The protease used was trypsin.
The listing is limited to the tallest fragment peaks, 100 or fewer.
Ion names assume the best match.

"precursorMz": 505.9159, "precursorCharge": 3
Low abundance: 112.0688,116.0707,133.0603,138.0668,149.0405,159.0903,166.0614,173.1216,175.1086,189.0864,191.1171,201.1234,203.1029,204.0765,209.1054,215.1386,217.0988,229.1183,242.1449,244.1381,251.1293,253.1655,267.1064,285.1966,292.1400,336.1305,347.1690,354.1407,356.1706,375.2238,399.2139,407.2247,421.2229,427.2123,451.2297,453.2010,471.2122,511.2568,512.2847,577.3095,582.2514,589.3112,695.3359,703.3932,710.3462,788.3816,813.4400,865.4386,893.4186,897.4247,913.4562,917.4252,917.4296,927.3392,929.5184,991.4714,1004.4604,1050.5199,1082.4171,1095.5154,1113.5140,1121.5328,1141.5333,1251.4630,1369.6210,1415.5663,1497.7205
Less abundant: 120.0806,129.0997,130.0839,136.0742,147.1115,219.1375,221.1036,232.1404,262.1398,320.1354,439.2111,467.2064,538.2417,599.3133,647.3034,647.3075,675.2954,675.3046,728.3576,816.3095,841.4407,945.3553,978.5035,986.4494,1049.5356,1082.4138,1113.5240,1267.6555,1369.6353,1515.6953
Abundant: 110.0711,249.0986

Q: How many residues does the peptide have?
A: Residues: 13.

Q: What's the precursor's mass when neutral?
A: 1514.726 Da, from (m/z − 1.00728) × 3.

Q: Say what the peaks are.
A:
* 147.1115 = y1 +K
* 262.1398 = y2 +D
* 375.2238 = y3 +L
* 512.2847 = y4 +H
* 599.3133 = y5 +S
* 728.3576 = y6 +E
* 841.4407 = y7 +I
* 421.2229 = y7++
* 978.5035 = y8 +H
* 1049.5356 = y9 +A
* 1267.6555 = y11 +AF
* 249.0986 = b2 +(pyro)-QH
* 320.1354 = b3 +A
* 467.2064 = b4 +F
* 538.2417 = b5 +A
* 675.2954 = b6 +H
* 788.3816 = b7 +I
* 917.4252 = b8 +E
* 1004.4604 = b9 +S
* 1141.5333 = b10 +H
* 1369.6353 = b12 +LD
* 130.0839 = y1-NH3
* 710.3462 = y6-H2O
* 356.1706 = y6-NH3++
* 986.4494 = b9-H2O
* 221.1036 = a2
* 292.1400 = a3
* 439.2111 = a4
* 647.3034 = a6
* 1113.5240 = a10
* 201.1234 = int LD-CO
* 209.1054 = int HA
* 229.1183 = int LD
* 336.1305 = int ESH-H2O
* 354.1407 = int ESH
* 427.2123 = int HAFA
* 451.2297 = int AHIE
* 110.0711 = H immonium
* 120.0806 = F immonium

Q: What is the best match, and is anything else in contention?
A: (pyro)-QHAFAHIESHLDK [secure]

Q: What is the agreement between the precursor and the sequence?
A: The mass error is -0.5 ppm, as the calculated m/z is 505.9162.